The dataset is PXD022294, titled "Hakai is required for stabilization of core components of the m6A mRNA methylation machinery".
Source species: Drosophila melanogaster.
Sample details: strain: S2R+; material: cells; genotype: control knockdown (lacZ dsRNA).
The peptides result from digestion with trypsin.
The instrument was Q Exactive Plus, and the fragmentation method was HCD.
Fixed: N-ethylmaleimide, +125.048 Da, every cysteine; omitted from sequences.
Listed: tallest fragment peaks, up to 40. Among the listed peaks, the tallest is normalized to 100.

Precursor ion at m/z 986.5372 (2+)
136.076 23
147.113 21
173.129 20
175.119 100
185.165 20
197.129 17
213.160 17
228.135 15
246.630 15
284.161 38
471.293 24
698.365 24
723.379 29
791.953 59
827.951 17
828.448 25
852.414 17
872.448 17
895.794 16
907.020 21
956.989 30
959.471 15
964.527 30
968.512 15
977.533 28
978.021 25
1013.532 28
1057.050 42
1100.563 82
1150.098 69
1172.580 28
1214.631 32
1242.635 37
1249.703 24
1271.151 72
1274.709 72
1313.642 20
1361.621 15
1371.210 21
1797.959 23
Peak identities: 175.119 = y1 | 723.379 = y6 | 852.414 = y7 | 1274.709 = y11 | 213.160 = b2 | 698.365 = b5 | 1249.703 = b10 | 1797.959 = b15 | 185.165 = a2 | 977.533 = prec-H2O 2+ | 978.021 = prec-NH3 2+ | 136.076 = imm. Y
Best candidate: VLTCRPILVEQSGYIR [90%]
Elemental formula: C88H146N24O25S
Calculated monoisotopic mass: 1971.0612 Da
Intensity explained: 32%
Backbone bonds with an ion: 5 of 15
Precursor neutral mass: 1971.060 Da
Residues the ladder does not order: V1-L2, T3-R5, P6-V9, Q11-I15